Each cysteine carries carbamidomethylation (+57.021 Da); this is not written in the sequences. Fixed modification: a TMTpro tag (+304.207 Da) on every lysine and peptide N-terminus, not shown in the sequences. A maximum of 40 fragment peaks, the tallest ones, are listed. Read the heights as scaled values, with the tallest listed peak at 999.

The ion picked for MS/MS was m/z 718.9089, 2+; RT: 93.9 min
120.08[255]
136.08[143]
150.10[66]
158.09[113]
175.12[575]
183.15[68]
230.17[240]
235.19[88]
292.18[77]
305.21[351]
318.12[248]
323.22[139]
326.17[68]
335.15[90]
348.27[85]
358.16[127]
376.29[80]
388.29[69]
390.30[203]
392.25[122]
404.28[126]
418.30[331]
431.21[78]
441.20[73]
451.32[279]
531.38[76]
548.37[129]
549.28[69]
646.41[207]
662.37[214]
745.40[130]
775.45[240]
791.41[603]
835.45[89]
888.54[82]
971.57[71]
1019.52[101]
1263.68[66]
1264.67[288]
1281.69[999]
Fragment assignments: 175.12 [y_1 +R], 335.15 [y_2 +C], 549.28 [y_4 +TL], 662.37 [y_5 +L], 791.41 [y_6 +E], 1019.52 [y_8 +LD], 418.30 [b_1 +I], 531.38 [b_2 +L], 646.41 [b_3 +D], 775.45 [b_4 +E], 888.54 [b_5 +L], 158.09 [y_1-NH3], 318.12 [y_2-NH3], 431.21 [y_3-NH3], 971.57 [b_6-H2O], 390.30 [a_1], 358.16 [int(LDE)], 305.21 [tag ion]
Putative peptide: ILDELTLCR - 0.99
Molecular formula: C56[13C]7H110N14[15N]2O19S
Intensity explained: 51%
Cleavages seen: 7 of 8
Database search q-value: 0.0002
Neutral mass: 1435.803 Da
Stretches of unproven order: T6-L7

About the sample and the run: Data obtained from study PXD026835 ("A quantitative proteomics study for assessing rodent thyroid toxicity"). The material is from Rattus norvegicus. Experimental condition: strain: Wistar (RjHan:WI), male; material: liver; fraction: 1. The sample was digested using trypsin. The mass spectrometer used was Q Exactive HF, with HCD as the fragmentation method.